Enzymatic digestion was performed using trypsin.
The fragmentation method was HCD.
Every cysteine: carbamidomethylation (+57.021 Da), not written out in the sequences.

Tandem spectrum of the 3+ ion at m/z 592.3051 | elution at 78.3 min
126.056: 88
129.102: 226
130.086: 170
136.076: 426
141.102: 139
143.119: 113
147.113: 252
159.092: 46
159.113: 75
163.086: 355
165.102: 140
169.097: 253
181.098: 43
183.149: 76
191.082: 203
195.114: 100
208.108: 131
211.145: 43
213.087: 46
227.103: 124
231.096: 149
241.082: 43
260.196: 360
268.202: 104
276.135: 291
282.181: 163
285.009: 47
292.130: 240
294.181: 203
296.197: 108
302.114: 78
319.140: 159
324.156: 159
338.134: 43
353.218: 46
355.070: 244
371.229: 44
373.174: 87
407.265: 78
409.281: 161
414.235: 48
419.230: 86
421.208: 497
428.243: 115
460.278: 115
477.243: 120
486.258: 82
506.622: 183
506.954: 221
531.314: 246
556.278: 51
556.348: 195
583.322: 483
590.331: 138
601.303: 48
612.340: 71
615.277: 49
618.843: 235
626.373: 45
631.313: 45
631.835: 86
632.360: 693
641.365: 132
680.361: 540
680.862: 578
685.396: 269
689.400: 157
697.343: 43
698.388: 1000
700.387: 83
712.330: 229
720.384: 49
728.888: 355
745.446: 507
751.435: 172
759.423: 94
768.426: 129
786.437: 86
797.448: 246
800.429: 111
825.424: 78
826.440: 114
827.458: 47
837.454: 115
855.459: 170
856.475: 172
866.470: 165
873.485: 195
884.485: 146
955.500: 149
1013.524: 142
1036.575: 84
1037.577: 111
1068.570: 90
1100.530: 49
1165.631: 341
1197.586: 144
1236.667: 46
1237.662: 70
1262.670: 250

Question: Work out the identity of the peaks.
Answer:
m/z 129.102: y1-H2O
m/z 130.086: y1-NH3
m/z 136.076: Y immonium
m/z 147.113: y1
m/z 163.086: a1
m/z 191.082: b1
m/z 260.196: y2
m/z 302.114: b2-NH3
m/z 319.140: b2
m/z 324.156: internal PPE
m/z 371.229: y3-H2O
m/z 373.174: internal TAAE
m/z 414.235: internal QLTA
m/z 421.208: internal PPPE
m/z 460.278: y4
m/z 486.258: y13+++
m/z 531.314: y5
m/z 615.277: internal PPEYQ
m/z 631.313: internal PEYQL
m/z 631.835: y11++
m/z 632.360: y6
m/z 680.361: y12++
m/z 680.862: y12++ 13C
m/z 712.330: internal PPPEYQ
m/z 728.888: y13++
m/z 745.446: y7
m/z 856.475: y8-NH3
m/z 1036.575: y9
m/z 1262.670: y11

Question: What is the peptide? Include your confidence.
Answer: {"(carb)-FQPPPEYQLTAAELK": 0.99}